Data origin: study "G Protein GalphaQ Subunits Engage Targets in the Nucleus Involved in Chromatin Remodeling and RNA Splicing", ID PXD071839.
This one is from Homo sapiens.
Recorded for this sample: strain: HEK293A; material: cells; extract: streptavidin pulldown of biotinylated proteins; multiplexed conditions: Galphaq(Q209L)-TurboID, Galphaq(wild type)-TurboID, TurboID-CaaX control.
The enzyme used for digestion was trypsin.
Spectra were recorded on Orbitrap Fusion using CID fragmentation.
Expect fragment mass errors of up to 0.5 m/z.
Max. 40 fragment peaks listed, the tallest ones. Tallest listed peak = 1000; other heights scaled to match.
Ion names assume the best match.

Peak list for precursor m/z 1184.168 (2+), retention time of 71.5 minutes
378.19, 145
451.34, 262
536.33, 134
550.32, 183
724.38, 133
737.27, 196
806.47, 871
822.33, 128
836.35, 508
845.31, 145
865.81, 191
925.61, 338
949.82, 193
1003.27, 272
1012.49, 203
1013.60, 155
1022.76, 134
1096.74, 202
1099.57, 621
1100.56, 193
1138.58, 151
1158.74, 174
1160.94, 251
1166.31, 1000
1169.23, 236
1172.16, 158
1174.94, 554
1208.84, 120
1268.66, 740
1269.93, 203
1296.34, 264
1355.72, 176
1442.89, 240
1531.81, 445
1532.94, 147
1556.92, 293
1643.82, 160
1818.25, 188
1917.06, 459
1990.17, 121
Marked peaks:
451.34,y1 +K[+304.2071]
550.32,y2 +V
724.38,y4 +SS
925.61,y7 +GGS
1012.49,y8 +S
1099.57,y9 +S
1531.81,y10 +K[+304.2071]
536.33,b3 +[+304.2071]-GSS
737.27,b6 +SGG
836.35,b7 +V
1268.66,b8 +K[+304.2071]
1355.72,b9 +S
1442.89,b10 +S
1556.92,b12 +GG
1643.82,b13 +S
1917.06,b16 +SSV
1174.94,parent-H2O 2+
1013.60,y8 13C
1100.56,y9 13C
1532.94,y10 13C
Potential peptides:
1. [+304.2071]-GSSSGGVK[+304.2071]SSGGSSSVK[+304.2071], probability 0.99
Mods: a TMTpro tag on the N-terminus, a TMTpro tag on K8 and a TMTpro tag on K17
Bonds covered: 10 of 16
Protein: Keratin, type II cytoskeletal 1 (KRT1, P04264)
Protein positions: 617-633
Species: Homo sapiens
Measured neutral mass: 2366.321 Da